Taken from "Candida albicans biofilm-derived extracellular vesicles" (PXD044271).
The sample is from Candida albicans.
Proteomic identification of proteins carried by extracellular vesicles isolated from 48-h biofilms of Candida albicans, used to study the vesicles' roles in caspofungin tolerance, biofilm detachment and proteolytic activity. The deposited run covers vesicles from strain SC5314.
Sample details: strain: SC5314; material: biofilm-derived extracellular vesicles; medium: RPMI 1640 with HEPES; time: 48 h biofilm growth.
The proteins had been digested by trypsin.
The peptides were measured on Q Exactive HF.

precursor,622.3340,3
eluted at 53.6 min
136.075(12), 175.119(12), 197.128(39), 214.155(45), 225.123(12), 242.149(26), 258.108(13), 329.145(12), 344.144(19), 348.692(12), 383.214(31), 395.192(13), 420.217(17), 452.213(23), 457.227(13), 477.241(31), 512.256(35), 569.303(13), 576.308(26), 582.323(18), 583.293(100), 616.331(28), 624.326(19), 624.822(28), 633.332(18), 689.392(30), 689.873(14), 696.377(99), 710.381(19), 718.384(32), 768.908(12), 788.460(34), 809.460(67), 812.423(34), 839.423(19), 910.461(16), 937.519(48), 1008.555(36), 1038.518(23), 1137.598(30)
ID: QLSTGLQEAQLLAEHAR
ID confidence: 0.99
Modified residues: none | Molecular formula: C79H133N25O27 | Calculated mass: 1863.9803 Da | Precursor error: -0.1 ppm | Share of listed intensity explained: 77% | Cleavages seen: 14 of 16 | Organism: Candida albicans | Peptide ends: one end was not made by the enzyme | Residues the ladder does not order: Q1-L2, H15-A16
Peak identities:
| m/z | ion |
|---|---|
| 175.119 | y1 |
| 214.155 | a2 |
| 225.123 | b2-NH3 |
| 242.149 | b2 |
| 258.108 | internal QE |
| 329.145 | internal QEA |
| 348.692 | y6(2+) |
| 383.214 | y3 |
| 512.256 | y4 |
| 569.303 | y10(2+) |
| 582.323 | b6-H2O |
| 583.293 | y5 |
| 616.331 | precursor-H2O(3+) |
| 624.326 | y11-H2O(2+) |
| 624.822 | y11-NH3(2+) |
| 633.332 | y11(2+) |
| 689.873 | y12(2+) |
| 696.377 | y6 |
| 710.381 | b7-H2O |
| 718.384 | y13(2+) |
| 768.908 | y14(2+) |
| 809.460 | y7 |
| 812.423 | y15(2+) |
| 839.423 | b8-H2O |
| 910.461 | b9-H2O |
| 937.519 | y8 |
| 1008.555 | y9 |
| 1038.518 | b10-H2O |
| 1137.598 | y10 |